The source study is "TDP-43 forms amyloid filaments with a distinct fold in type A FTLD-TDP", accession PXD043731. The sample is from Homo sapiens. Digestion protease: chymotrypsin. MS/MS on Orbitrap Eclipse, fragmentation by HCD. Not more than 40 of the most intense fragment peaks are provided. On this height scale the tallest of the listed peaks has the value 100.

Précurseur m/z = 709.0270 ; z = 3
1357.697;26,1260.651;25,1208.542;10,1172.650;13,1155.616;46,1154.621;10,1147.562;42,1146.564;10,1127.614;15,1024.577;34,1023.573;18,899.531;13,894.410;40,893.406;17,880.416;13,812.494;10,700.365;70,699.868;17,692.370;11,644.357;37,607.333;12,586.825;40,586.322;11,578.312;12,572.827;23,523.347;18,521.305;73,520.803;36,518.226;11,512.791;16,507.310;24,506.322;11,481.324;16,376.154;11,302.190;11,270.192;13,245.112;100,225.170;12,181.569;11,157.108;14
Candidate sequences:
  LQEHLAPKAQEIDRSNEF, weak
Interpreted peaks:
* 692.370 = b6
* 880.416 = y7
* 1208.542 = y10